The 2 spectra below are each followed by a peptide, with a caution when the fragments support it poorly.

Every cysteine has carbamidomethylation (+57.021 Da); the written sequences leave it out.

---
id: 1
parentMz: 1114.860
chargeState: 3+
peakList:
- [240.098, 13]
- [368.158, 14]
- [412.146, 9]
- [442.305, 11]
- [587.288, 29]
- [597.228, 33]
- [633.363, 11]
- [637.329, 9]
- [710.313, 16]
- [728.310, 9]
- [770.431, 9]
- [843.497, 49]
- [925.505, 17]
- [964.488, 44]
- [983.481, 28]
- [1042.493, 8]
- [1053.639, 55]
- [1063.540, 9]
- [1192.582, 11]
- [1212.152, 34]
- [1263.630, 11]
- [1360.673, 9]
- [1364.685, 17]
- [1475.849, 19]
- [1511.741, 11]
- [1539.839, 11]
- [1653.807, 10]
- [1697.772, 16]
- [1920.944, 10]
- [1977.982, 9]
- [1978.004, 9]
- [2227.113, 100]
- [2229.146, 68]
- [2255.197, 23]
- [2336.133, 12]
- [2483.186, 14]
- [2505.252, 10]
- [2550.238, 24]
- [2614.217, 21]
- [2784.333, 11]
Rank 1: QGAGDQGLMFGYACDETPELM[Oxidation]PLPIHLAHR at M+2 (confidence 0.70); else Q[Deamidated]GAGDQGLMFGYACDETPELM[Oxidation]PLPIHLAHR at M+1 (confidence 0.15)
Ions assigned, taking the likeliest candidate: 240.098 [b3-NH3], 412.146 [b5-NH3], 597.228 [b7-NH3], 633.363 [y5], 710.313 [b8-NH3], 770.431 [y13²⁺], 843.497 [y7], 1053.639 [y9], 1475.849 [y13-CH4SO], 1539.839 [y13], 2336.133 [y20], 2483.186 [y21], 2550.238 [y22-CH4SO], 2614.217 [y22], 2784.333 [y24]

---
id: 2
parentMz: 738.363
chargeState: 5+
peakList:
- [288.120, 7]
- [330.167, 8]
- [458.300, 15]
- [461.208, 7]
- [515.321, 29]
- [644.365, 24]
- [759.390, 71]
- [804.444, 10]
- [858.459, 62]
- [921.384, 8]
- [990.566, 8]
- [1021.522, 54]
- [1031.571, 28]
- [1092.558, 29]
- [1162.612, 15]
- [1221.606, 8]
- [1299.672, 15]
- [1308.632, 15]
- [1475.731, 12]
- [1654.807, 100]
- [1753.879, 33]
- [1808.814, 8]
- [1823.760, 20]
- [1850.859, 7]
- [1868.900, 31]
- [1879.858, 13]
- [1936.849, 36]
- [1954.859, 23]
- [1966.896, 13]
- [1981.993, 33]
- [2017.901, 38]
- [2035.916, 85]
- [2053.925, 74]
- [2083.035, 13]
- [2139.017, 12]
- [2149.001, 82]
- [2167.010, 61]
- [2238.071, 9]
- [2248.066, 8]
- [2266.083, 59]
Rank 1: VLDSAIANAAHNYDHTDASSLVISEAYVDEGPTLK at M+1 (confidence 0.90)
Ions assigned: 288.120 [internal TDA], 330.167 [internal ISE], 458.300 [y4], 515.321 [y5], 644.365 [y6], 759.390 [y7], 858.459 [y8], 1021.522 [y9], 1092.558 [y10], 1221.606 [y11], 1308.632 [y12], 1808.814 [b17], 1879.858 [b18], 1966.896 [b19], 2035.916 [b20-H2O], 2053.925 [b20], 2139.017 [a21], 2149.001 [b21-H2O], 2167.010 [b21], 2238.071 [a22], 2248.066 [b22-H2O], 2266.083 [b22]

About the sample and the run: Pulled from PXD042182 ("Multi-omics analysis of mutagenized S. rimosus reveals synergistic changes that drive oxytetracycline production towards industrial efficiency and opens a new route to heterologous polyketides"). Species: Streptomyces rimosus subsp. rimosus. Digestion enzyme: trypsin. Measured on Q Exactive HF. Processing: isotope clusters collapsed and converted to charge 1; other peaks left as measured.